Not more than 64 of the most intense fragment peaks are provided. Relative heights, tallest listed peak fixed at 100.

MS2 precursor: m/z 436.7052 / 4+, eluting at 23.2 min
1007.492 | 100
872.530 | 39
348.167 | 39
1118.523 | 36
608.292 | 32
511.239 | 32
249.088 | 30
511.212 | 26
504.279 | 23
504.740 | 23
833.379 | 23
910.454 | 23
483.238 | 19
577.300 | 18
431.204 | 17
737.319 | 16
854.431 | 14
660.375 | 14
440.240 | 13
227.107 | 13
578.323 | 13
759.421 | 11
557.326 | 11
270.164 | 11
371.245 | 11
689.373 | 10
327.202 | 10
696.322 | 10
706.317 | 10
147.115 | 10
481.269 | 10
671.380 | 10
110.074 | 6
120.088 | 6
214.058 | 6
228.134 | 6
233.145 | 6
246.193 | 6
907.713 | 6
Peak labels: y3 = 440.240, y4 = 577.300, y5 = 706.317, y7 = 910.454, y8 = 1007.492, b2 = 249.088, b3 = 348.167, b4 = 511.212, b5 = 608.292, b6 = 737.319, y9-H2O = 1118.523, a4 = 483.238, int(PE) = 227.107, int(PGFEHQ) = 696.322, imm H = 110.074
ID: TM(ox)VYPEPGFEHQHR
Conf.: confident, 99%
Not ruled out: nothing close
Mods: oxidation on M2
Formula: C77H110N22O23S
Matched intensity: 54%
Backbone bonds with an ion: 9 of 13
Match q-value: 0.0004
Residues whose order the peaks leave open: T1-M2, G8-F9, Q12-R14

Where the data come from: Species in the dataset: Arabidopsis thaliana and Zea mays. Protein cleavage by trypsin. Mass spectrometer used: TripleTOF 5600.